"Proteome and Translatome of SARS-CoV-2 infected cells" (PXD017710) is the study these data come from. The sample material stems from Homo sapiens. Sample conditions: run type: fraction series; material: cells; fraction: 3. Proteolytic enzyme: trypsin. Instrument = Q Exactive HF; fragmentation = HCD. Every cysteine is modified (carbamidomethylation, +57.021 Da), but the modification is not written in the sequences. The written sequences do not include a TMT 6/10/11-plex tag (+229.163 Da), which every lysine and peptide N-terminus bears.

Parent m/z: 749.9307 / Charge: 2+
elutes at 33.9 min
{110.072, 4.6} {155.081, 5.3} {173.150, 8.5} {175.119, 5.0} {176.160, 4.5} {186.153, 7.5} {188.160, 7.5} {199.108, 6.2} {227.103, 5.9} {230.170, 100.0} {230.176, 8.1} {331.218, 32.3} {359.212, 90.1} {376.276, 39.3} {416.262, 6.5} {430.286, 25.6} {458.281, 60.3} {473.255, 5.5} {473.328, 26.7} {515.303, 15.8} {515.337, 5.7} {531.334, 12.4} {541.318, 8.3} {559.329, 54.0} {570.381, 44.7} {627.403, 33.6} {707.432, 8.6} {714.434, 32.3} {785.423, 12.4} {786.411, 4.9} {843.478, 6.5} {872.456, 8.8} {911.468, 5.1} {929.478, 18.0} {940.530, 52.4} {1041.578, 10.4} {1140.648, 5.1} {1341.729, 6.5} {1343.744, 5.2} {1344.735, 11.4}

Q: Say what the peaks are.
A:
155.081,int(GP)
199.108,int(TP)
227.103,int(PE)
230.170,tag ion
331.218,a1
359.212,b1
376.276,y1
430.286,a2
458.281,b2
473.328,y2
531.334,a3
541.318,b3-H2O
559.329,b3
570.381,y3
627.403,y4
714.434,y5
785.423,b5
843.478,y6
872.456,b6
911.468,b7-H2O
929.478,b7
940.530,y7
1041.578,y8
1140.648,y9

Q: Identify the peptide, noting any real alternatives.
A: EVTPESGPPK, confident

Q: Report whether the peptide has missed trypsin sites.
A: None.

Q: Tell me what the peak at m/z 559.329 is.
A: m/z 559.329 is assigned as b3, that is, the first 3 residues (EVT), charge 1+.

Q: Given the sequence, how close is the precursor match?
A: +1.6 ppm, based on a calculated m/z of 749.9295.

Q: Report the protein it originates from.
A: 28S rRNA (cytosine(4447)-C(5))-methyltransferase (NOP2, P46087), residues 193 to 202.